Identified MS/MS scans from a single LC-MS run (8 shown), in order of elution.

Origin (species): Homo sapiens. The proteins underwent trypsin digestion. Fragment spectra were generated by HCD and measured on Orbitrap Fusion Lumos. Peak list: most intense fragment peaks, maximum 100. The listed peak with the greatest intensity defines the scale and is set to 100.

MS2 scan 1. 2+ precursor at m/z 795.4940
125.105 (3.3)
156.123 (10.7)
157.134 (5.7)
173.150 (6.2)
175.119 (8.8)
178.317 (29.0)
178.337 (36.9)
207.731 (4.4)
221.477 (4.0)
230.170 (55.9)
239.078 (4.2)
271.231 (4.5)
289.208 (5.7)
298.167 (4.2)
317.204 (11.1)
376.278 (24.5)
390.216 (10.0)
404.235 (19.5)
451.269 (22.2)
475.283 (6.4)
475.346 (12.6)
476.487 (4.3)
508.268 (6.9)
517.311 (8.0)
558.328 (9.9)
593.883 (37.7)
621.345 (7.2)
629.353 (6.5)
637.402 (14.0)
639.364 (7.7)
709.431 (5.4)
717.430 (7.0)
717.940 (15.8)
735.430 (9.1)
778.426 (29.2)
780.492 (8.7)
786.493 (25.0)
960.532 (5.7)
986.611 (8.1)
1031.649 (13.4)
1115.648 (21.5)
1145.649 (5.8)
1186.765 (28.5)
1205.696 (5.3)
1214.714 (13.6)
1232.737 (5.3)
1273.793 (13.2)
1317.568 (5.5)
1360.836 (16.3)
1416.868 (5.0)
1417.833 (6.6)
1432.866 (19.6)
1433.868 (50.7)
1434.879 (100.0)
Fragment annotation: 230.170 tag ion, 289.208 a_1, 317.204 b_1, 376.278 y_1, 404.235 b_2, 475.346 y_2, 558.328 b_6^2+, 593.883 y_6^2+, 629.353 b_4, 637.402 y_7^2+, 786.493 prec-18^2+, 986.611 b_5, 1115.648 b_6, 1186.765 y_6, 1214.714 b_7, 1273.793 y_7
Candidate: (+229.16)-SSPQK(+229.16)EVK(+229.16), probability 99%
Backbone bonds with an ion: 6 of 7 | Order not shown by the fragments: P3-Q4

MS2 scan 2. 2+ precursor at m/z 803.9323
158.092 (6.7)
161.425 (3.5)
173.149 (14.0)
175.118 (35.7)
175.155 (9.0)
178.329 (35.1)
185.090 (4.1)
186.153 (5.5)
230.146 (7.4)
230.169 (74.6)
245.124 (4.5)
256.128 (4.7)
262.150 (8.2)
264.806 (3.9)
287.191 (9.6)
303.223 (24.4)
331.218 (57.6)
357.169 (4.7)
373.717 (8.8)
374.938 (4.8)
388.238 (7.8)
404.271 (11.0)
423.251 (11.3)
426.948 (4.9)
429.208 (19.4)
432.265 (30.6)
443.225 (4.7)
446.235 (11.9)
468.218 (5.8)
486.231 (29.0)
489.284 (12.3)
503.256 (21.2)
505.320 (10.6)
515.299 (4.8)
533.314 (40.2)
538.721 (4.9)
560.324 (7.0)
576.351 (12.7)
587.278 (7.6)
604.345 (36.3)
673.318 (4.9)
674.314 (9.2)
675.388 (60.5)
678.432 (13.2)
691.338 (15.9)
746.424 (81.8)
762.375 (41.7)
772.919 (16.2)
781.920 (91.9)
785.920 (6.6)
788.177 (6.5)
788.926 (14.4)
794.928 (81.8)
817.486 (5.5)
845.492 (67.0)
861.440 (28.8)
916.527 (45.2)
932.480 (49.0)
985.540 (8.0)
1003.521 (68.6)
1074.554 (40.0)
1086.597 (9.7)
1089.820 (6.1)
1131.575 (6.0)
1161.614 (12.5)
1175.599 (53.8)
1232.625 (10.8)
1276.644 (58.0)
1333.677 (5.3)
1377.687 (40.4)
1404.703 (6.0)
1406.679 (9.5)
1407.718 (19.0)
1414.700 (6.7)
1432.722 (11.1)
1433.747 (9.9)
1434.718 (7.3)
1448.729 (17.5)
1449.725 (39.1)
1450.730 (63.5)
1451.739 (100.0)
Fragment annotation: 158.092 y_1-17, 175.118 y_1, 185.090 internal PS, 230.169 tag ion, 245.124 y_2-17, 256.128 internal TGP, 262.150 y_2, 303.223 a_1, 331.218 b_1, 404.271 a_2, 429.208 y_4-17, 432.265 b_2, 446.235 y_4, 486.231 y_5-17, 503.256 y_5, 505.320 a_3, 515.299 b_3-18, 533.314 b_3, 576.351 a_4, 587.278 y_6-17, 604.345 b_4, 673.318 y_7-18, 674.314 y_7-17, 675.388 b_5, 691.338 y_7, 746.424 b_6, 762.375 y_8, 794.928 prec-18^2+, 845.492 b_7, 861.440 y_9, 916.527 b_8, 932.480 y_10, 1003.521 y_11, 1074.554 y_12, 1086.597 b_10-18, 1175.599 y_13, 1276.644 y_14
Candidate: (+229.16)-TTTAAAVASTGPSSR, probability 99%
Backbone bonds with an ion: 12 of 14 | Order not shown by the fragments: S9-T10, P12-S13

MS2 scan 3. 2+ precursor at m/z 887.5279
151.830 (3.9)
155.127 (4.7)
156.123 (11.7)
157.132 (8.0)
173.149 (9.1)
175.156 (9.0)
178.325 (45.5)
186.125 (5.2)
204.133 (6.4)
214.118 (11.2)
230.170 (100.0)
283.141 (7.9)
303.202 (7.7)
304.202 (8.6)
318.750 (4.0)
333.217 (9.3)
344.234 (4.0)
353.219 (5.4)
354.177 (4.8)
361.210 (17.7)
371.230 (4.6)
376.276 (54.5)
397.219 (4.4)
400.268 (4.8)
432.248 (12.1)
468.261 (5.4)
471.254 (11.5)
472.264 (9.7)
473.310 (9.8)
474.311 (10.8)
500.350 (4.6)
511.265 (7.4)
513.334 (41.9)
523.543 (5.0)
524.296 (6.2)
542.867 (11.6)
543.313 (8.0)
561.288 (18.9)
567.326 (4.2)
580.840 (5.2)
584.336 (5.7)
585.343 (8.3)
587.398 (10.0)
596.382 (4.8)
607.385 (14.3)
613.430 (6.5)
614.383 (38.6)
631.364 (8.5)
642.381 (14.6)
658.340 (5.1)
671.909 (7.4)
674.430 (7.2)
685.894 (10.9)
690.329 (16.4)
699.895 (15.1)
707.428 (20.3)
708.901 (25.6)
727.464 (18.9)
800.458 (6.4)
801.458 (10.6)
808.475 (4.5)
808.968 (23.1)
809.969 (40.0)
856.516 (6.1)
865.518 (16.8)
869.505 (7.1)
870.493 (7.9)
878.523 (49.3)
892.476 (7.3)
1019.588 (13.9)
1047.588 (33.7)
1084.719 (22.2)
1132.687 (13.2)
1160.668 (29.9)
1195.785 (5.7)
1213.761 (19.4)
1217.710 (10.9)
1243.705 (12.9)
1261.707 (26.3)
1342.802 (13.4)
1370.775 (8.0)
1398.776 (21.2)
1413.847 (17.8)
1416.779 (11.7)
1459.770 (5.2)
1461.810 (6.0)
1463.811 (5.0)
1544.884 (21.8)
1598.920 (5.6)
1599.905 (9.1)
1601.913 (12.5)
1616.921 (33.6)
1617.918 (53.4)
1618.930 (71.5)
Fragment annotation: 230.170 tag ion, 333.217 a_1, 361.210 b_1, 376.276 y_1, 432.248 b_2, 513.334 y_2, 524.296 b_5^2+, 542.867 y_5^2+, 561.288 b_3, 580.840 b_6^2+, 607.385 y_6^2+, 614.383 y_3, 631.364 b_7^2+, 671.909 y_7^2+, 690.329 b_4, 699.895 b_8^2+, 707.428 y_8^2+, 727.464 y_4, 878.523 prec-18^2+, 1019.588 a_5, 1047.588 b_5, 1084.719 y_5, 1160.668 b_6, 1213.761 y_6, 1243.705 b_7-18, 1261.707 b_7, 1342.802 y_7, 1370.775 a_8, 1398.776 b_8, 1413.847 y_8
Candidate: (+229.16)-MAEEK(+229.16)LTHK(+229.16), probability 99%
Backbone bonds with an ion: 8 of 8 | Order not shown by the fragments: none

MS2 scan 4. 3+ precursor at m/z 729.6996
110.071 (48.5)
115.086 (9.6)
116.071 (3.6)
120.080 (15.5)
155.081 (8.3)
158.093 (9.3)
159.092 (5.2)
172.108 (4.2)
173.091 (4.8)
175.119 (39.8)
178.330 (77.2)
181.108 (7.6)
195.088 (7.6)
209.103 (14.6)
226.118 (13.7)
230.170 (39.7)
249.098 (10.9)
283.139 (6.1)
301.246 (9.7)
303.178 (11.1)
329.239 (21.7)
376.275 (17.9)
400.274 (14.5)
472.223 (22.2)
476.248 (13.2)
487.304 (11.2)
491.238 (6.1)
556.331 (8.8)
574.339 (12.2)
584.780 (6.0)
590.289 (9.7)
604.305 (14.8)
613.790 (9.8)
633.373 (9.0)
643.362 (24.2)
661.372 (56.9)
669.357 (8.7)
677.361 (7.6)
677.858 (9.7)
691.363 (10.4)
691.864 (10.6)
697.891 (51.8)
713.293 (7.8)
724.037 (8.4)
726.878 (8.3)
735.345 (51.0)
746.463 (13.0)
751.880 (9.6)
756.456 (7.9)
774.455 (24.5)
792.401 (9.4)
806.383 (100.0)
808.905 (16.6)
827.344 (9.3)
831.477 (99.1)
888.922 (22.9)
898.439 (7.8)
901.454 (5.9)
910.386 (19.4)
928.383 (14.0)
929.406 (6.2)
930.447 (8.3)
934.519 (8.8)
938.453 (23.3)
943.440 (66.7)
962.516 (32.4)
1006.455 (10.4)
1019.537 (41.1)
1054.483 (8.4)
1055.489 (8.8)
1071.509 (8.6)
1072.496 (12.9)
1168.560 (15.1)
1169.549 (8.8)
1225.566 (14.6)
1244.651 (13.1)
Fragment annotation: 110.071 immonium H, 155.081 internal GP, 158.093 y_1-17, 173.091 internal TA, 175.119 y_1, 181.108 internal HA-28, 209.103 internal HA, 226.118 internal PQ, 230.170 tag ion, 283.139 internal GPQ, 301.246 a_1, 329.239 b_1, 400.274 b_2, 472.223 y_8^2+, 476.248 y_4, 487.304 b_3, 556.331 b_4-18, 574.339 b_4, 584.780 y_10^2+, 604.305 y_5, 633.373 a_5, 643.362 b_5-18, 661.372 b_5, 691.363 b_12^2+, 691.864 b_12^2+ iso1, 726.878 b_13^2+, 735.345 y_6, 746.463 a_6, 774.455 b_6, 792.401 b_14^2+, 806.383 y_7, 831.477 b_7, 898.439 b_16-17^2+, 934.519 a_8, 943.440 y_8, 962.516 b_8, 1019.537 b_9, 1054.483 y_9-17, 1055.489 y_9-17 iso1, 1071.509 y_9, 1168.560 y_10, 1225.566 y_11, 1244.651 b_11
Candidate: (+229.16)-VASSSLGMGPQHAMQTAER, probability 99%
Backbone bonds with an ion: 16 of 18 | Order not shown by the fragments: T16-E18

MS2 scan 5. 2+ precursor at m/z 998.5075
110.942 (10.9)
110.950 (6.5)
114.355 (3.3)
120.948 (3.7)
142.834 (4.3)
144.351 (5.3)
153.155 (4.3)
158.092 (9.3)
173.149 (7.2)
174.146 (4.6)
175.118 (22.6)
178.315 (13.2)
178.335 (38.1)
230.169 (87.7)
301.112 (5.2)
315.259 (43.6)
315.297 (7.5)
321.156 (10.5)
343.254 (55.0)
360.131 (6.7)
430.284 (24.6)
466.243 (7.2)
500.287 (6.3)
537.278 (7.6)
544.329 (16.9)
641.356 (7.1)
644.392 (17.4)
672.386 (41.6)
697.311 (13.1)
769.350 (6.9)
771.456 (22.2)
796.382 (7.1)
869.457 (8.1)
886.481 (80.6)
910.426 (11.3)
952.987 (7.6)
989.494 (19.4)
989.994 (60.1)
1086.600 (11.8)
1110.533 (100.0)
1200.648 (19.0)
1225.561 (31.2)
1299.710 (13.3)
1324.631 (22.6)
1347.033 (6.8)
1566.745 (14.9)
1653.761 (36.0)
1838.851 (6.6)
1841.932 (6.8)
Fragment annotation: 158.092 y_1-17, 175.118 y_1, 230.169 tag ion, 315.259 a_1, 321.156 y_2-17, 343.254 b_1, 360.131 internal C(+57.02)AQ, 430.284 b_2, 466.243 y_3, 537.278 y_4, 544.329 b_3, 644.392 a_4, 672.386 b_4, 697.311 y_5, 771.456 b_5, 796.382 y_6, 869.457 b_6-17, 886.481 b_6, 910.426 y_7, 989.494 prec-18^2+, 989.994 prec-17^2+, 1086.600 b_8, 1110.533 y_9, 1200.648 b_9, 1225.561 y_10, 1299.710 b_10, 1324.631 y_11, 1566.745 y_13, 1653.761 y_14
Candidate: (+229.16)-ISNQVDLSNVC(+57.02)AQYR, probability 99%
Backbone bonds with an ion: 12 of 14 | Order not shown by the fragments: L7-S8, Q13-Y14

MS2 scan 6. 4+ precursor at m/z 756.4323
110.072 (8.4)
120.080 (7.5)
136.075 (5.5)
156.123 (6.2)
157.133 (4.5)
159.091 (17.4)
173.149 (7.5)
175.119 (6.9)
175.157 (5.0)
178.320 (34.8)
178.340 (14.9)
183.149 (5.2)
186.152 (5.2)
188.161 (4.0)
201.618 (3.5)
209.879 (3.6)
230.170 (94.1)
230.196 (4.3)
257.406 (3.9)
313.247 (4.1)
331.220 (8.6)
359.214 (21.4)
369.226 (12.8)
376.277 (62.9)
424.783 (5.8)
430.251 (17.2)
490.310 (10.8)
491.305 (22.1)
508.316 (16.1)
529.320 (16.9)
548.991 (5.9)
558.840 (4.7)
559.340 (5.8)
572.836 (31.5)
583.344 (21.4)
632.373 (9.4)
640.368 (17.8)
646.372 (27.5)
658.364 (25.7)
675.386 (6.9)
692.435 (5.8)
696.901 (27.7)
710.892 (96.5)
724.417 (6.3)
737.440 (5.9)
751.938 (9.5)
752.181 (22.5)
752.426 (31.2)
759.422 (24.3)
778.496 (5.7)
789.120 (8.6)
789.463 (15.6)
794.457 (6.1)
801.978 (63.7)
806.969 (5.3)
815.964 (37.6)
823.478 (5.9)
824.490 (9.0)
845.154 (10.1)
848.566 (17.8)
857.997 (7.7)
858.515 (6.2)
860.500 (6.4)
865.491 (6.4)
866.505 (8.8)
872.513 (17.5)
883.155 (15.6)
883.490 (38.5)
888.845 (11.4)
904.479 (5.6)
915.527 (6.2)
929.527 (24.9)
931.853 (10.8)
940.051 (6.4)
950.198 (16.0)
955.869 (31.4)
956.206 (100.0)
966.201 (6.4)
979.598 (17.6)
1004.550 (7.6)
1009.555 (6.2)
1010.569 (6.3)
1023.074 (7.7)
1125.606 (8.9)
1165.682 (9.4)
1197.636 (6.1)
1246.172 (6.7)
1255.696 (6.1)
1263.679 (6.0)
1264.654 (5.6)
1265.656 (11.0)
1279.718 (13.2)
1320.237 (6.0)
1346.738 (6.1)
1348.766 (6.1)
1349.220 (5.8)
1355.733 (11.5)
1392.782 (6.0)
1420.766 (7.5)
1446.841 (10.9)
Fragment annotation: 120.080 immonium F, 159.091 immonium W, 230.170 tag ion, 331.220 a_1, 359.214 b_1, 376.277 y_1, 424.783 y_3^2+, 430.251 b_2, 490.310 y_4^2+, 491.305 y_2, 508.316 b_5^2+, 529.320 b_3, 572.836 b_6^2+, 583.344 y_5^2+, 640.368 y_6^2+, 646.372 b_7^2+, 658.364 b_4, 675.386 internal WMK(+229.16), 696.901 y_7^2+, 710.892 b_8^2+, 751.938 prec-18^4+, 752.181 prec-17^4+, 752.426 prec-17^4+ iso1, 759.422 b_9^2+, 789.120 y_13^3+, 801.978 y_9^2+, 815.964 b_10^2+, 848.566 y_3, 857.997 y_10-17^2+, 866.505 y_10^2+, 872.513 b_11^2+, 883.155 b_16^3+, 883.490 b_16^3+ iso1, 888.845 y_16^3+, 929.527 b_12^2+, 979.598 y_4, 1004.550 y_12^2+, 1165.682 y_5, 1279.718 y_6, 1392.782 a_8, 1420.766 b_8
Candidate: (+229.16)-EAVEK(+229.16)EFEPLLNWMK(+229.16)DK(+229.16), probability 99%
Backbone bonds with an ion: 16 of 16 | Order not shown by the fragments: none

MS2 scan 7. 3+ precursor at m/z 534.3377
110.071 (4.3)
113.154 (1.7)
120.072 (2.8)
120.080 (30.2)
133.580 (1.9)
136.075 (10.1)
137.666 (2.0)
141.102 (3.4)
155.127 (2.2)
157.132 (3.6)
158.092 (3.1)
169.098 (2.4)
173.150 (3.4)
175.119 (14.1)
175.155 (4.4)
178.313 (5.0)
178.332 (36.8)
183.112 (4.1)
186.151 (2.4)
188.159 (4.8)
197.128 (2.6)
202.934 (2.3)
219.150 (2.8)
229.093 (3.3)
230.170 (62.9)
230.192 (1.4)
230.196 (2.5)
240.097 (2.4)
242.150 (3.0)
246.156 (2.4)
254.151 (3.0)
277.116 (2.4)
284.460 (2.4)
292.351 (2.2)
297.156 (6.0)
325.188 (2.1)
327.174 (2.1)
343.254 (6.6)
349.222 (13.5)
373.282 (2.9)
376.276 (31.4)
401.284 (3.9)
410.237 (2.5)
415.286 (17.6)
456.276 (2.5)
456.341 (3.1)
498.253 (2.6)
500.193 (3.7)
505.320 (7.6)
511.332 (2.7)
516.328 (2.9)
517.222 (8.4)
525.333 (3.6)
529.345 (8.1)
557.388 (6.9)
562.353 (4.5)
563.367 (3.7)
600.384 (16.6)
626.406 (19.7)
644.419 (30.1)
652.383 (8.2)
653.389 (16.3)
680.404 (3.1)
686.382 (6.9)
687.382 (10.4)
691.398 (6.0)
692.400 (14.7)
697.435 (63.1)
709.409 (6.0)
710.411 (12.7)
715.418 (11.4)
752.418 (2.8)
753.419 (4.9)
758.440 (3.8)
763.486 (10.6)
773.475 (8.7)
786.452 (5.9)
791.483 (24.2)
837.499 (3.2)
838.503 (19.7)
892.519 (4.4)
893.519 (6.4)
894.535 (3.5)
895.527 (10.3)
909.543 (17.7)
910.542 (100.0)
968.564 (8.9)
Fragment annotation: 120.080 immonium F, 158.092 y_1-17, 175.119 y_1, 230.170 tag ion, 297.156 internal PAQ, 343.254 b_1, 349.222 y_6^2+, 401.284 y_3, 410.237 internal LPAQ, 456.341 b_2, 511.332 y_4-18, 529.345 y_4, 557.388 b_3, 600.384 y_5, 626.406 b_4-18, 644.419 b_4, 680.404 y_6-17, 697.435 y_6, 763.486 a_5, 773.475 b_5-18, 791.483 b_5
Candidate: (+229.16)-LLTSFLPAQLLR, probability 99%
Backbone bonds with an ion: 10 of 11 | Order not shown by the fragments: none

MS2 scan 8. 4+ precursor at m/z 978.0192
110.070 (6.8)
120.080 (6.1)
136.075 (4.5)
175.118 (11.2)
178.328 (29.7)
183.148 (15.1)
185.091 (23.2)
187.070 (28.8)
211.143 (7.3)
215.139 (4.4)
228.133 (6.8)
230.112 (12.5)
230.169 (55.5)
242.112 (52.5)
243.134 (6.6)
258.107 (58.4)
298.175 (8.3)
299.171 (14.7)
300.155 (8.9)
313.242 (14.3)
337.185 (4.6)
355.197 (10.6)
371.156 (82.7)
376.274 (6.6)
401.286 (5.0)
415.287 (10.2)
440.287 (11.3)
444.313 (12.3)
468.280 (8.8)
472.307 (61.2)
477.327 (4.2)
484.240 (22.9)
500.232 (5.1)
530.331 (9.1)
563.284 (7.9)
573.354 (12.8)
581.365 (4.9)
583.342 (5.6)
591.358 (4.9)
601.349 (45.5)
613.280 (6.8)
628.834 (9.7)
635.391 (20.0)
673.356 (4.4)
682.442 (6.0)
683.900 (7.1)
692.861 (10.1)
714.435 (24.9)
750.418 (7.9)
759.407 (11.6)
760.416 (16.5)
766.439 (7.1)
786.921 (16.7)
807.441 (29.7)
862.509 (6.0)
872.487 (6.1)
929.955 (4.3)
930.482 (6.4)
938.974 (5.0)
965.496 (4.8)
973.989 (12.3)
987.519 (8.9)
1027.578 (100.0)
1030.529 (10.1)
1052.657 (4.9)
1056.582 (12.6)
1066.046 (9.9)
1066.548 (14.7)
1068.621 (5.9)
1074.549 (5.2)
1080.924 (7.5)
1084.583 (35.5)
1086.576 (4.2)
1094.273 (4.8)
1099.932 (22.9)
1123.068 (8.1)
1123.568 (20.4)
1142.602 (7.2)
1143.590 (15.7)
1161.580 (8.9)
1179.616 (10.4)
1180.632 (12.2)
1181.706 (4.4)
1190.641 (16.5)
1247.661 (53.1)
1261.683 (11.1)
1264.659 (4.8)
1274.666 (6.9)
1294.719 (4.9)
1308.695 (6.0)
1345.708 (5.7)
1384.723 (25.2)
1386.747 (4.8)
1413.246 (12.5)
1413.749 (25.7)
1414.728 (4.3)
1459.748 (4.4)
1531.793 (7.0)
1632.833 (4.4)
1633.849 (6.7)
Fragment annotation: 110.070 immonium H, 120.080 immonium F, 136.075 immonium Y, 175.118 y_1, 183.148 internal PL-28, 185.091 b_2, 187.070 internal GE, 211.143 internal PL, 215.139 internal IT, 228.133 internal LN, 230.169 tag ion, 242.112 b_3, 243.134 internal EL, 258.107 internal AGE, 298.175 internal PLS, 299.171 internal LNA, 300.155 internal GEL, 355.197 internal PLSG, 371.156 b_4, 401.286 y_3, 415.287 internal GK(+229.16), 468.280 internal PLSGL, 472.307 internal GGK(+229.16), 484.240 b_5, 530.331 y_4, 581.365 internal PLSGLL, 601.349 internal EGGK(+229.16), 613.280 b_6, 692.861 y_12^2+, 760.416 y_6, 929.955 y_16-17^2+, 973.989 y_17^2+, 1027.578 y_9, 1030.529 y_18^2+, 1056.582 a_9, 1066.046 y_19^2+, 1066.548 y_19^2+ iso1, 1084.583 b_9, 1123.068 y_20^2+, 1123.568 y_20^2+ iso1, 1142.602 y_30^3+, 1179.616 y_21^2+, 1180.632 b_22-18^2+, 1190.641 y_10, 1247.661 y_11, 1264.659 y_23^2+, 1294.719 b_11, 1384.723 y_12, 1413.246 y_26^2+, 1413.749 y_26^2+ iso1, 1531.793 y_13, 1632.833 y_14, 1633.849 y_14 iso1
Candidate: (+42.01)-AAGELEGGK(+229.16)PLSGLLNALAQDTFHGYPGITEELLR, probability 99%
Backbone bonds with an ion: 23 of 34 | Order not shown by the fragments: A1-A2, G7-K9, P10-L11, G13-L14, A19-D21, P27-I29, T30-E31